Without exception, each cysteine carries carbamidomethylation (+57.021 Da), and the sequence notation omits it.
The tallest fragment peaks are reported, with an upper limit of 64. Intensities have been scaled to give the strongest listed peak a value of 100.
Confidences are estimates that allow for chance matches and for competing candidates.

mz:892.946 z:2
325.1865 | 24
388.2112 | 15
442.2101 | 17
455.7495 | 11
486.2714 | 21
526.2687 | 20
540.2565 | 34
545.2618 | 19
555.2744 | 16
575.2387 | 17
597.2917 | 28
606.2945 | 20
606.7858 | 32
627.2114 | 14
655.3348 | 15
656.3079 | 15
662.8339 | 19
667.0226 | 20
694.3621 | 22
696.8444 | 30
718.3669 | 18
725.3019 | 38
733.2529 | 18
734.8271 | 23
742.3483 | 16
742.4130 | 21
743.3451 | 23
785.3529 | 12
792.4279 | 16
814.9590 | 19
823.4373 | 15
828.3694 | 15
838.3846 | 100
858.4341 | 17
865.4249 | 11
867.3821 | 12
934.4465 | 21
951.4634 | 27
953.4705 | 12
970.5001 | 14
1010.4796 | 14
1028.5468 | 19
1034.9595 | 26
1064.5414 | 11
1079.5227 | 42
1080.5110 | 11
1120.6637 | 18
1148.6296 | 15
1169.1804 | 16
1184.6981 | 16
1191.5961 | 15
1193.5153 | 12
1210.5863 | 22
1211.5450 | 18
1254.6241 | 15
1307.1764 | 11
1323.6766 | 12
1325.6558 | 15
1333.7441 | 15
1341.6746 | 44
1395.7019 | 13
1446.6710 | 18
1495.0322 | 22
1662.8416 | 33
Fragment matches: internal LLQM (486.27); b6 (725.30); b12^2 (742.35); b7 (838.38); b8-17 (934.45); b8 (951.46); b9 (1079.52); b10 (1210.59); b11 (1323.68)
Best candidate: DVMQNHLLQMLCLVA
Certainty: 0.99
Molecular formula: C76H129N21O22S3
Theoretical neutral mass: 1783.8783 Da
Explained intensity: 23%
Backbone bonds with an ion: 7 of 14
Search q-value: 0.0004
Precursor neutral mass: 1783.877 Da

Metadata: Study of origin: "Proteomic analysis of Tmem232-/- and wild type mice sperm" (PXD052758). The sample analysed here came from Mus musculus. Sample conditions: material: sperm from caudal epididymis; time: 8 weeks old; multiplexed genotypes: Tmem232 knockout and wild type. Digestion enzyme: trypsin. Instrument of acquisition: timsTOF Pro. Fragment peaks have been charge-reduced to 1+ wherever their charge could be determined.